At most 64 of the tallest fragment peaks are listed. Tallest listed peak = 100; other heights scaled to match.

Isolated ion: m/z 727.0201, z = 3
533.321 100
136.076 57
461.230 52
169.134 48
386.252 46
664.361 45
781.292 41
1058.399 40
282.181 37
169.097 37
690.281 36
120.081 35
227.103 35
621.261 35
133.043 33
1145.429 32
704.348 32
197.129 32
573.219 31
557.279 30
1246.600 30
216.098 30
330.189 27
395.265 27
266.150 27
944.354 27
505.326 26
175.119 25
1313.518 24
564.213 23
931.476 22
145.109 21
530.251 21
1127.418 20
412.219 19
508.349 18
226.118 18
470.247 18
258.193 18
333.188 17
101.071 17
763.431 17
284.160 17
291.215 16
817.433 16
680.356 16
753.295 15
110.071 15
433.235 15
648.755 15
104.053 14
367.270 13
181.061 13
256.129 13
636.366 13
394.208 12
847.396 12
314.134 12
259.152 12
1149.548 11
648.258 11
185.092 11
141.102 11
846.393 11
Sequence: [+144.1021]-NAMC[+57.0215]C[+57.0215]YNSPAIILPVSQP, high
Mods: an iTRAQ 4-plex tag on the N-terminus, carbamidomethylation on C4 and carbamidomethylation on C5
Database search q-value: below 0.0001
From protein: Sperm microtubule inner protein 6 (SPMIP6, Q2MH31)
Protein positions: 243-260
Observed mass: 2178.038 Da
Fragment annotation:
m/z 101.071: imm(Q)
m/z 104.053: imm(M)
m/z 133.043: imm(C(cam))
m/z 136.076: imm(Y)
m/z 145.109: whole tag
m/z 226.118: y2-18
m/z 227.103: y2-17
m/z 256.129: int SPA
m/z 259.152: b1
m/z 266.150: int PVS-18
m/z 282.181: int PAI
m/z 284.160: int PVS
m/z 314.134: y3-17
m/z 330.189: b2
m/z 395.265: int PAII
m/z 412.219: y4-18
m/z 433.235: a3
m/z 461.230: b3
m/z 508.349: int PAIIL
m/z 621.261: b4
m/z 753.295: a5
m/z 781.292: b5
m/z 944.354: b6
m/z 1058.399: b7
m/z 1127.418: b8-18
m/z 1145.429: b8
m/z 1313.518: b10

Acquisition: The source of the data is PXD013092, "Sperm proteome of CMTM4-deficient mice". The sample comes from Mus musculus. Conditions of this sample: material: sperm; itraq mix: Cmtm4 knockout and wild type. enzyme=trypsin. Run on Q Exactive.